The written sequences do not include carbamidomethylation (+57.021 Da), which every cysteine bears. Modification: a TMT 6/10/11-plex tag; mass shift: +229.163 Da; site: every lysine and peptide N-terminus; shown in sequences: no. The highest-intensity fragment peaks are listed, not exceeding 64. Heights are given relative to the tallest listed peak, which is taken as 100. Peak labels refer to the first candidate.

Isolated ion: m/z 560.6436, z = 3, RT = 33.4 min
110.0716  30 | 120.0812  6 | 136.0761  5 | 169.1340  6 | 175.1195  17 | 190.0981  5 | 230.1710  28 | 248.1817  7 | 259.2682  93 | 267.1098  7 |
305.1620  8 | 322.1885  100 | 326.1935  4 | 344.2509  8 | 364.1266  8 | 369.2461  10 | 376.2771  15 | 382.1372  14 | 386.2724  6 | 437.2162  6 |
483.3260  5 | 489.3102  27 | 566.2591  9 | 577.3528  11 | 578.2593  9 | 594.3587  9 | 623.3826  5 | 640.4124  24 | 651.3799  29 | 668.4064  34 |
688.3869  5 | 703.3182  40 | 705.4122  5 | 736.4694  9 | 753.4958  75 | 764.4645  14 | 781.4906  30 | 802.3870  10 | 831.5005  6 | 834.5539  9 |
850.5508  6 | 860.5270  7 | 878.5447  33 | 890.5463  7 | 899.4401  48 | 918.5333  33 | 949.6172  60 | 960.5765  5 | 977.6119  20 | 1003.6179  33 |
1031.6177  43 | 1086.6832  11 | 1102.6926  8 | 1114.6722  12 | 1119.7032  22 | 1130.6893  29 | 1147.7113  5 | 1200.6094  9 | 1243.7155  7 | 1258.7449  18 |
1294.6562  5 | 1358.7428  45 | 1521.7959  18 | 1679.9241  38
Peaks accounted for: {"y1 +R": 175.12, "y2 +F": 322.19, "y3 +D": 437.22, "y4 +E": 566.26, "y5 +H": 703.32, "y6 +V": 802.39, "y7 +P": 899.44, "y11": 1294.66, "b1 +R": 386.27, "b2 +P": 483.33, "b4 +QG": 668.41, "b5 +I": 781.49, "b6 +P": 878.54, "b7 +V": 977.61, "b7++": 489.31, "b8 +H": 1114.67, "b9 +E": 1243.72, "b10 +D": 1358.74, "y2-NH3": 305.16, "b3-NH3": 594.36, "b4-NH3": 651.38, "b4-NH3++": 326.19, "b5-NH3": 764.46, "b6-H2O": 860.53, "a4": 640.41, "a5": 753.50, "a6": 850.55, "a7": 949.62, "a8": 1086.68, "p": 1679.92, "internal HE": 267.11, "internal HED-H2O": 364.13, "internal HED": 382.14, "internal PVHED": 578.26, "imm(H)": 110.07, "imm(F)": 120.08, "whole tag": 230.17}
Leading candidate: RPQGIPVHEDFR
Match confidence: 99%
PTMs: only the fixed ones
Calculated mass: 1678.9106 Da
Error: -1.0 ppm
Matched intensity: 66%
Backbone bonds with an ion: 10 of 11
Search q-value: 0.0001
Protein: Putative NADP-dependent oxidoreductase YfmJ (yfmJ, O34812)
Position in protein: 13-24
Precursor neutral mass: 1678.909 Da
Order not fixed by the main ion series: Q3-G4

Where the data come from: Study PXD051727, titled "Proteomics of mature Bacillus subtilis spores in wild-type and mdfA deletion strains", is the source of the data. Species: Bacillus subtilis PY79. Spores lysed in 8 M urea, reduced with TCEP, alkylated with chloroacetamide, digested with LysC and trypsin, C18 desalted, TMT10plex labelled, high-pH reversed-phase fractionated into 8 fractions; nano-UPLC C18 with Orbitrap Fusion Lumos HCD data-dependent acquisition. Conditions of this sample: strain: PY79; material: mature spores; extract: high pH reversed-phase peptide fraction; fraction: 4. Proteolysis: trypsin.